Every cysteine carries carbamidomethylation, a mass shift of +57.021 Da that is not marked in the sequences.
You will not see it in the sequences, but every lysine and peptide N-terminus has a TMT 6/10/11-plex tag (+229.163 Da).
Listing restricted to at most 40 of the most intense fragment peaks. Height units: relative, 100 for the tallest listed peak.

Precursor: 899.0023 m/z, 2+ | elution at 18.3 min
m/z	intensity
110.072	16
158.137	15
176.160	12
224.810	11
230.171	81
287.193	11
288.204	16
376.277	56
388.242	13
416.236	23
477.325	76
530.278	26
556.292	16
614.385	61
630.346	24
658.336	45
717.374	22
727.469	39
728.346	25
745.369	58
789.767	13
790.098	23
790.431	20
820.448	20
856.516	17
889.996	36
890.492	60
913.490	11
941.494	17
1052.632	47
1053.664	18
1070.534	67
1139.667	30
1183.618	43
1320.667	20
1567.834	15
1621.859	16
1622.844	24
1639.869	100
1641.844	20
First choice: GENQSPVELHTK
Match confidence: confident
Molecular formula: C72[13C]8H131N19[15N]2O25; Monoisotopic mass: 1795.9834 Da; Backbone bonds with an ion: 10 of 11; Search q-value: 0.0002; Observed mass: 1795.990 Da; Order not fixed by the main ion series: P6-V7
Assignments: y1 (376.277), y2 (477.325), y3 (614.385), y4 (727.469), y5 (856.516), y7 (1052.632), y8 (1139.667), b1 (287.193), b2 (416.236), b3 (530.278), b4 (658.336), b5 (745.369), b7 (941.494), b8 (1070.534), b9 (1183.618), b10 (1320.667), b5-NH3 (728.346), a2 (388.242), a4 (630.346), a5 (717.374), p-H2O^2 (889.996), p-NH3^2 (890.492), imm. H (110.072), intact tag (230.171)

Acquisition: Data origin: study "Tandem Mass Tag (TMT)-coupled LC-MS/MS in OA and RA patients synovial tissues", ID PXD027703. Sample origin: Homo sapiens. The sample: run type: fraction series; material: synovial tissue; mixed groups: rheumatoid arthritis pools and osteoarthritis pools; extract: high pH reversed-phase peptide fraction. Proteolytic enzyme: trypsin. Instrument: Q Exactive, HCD.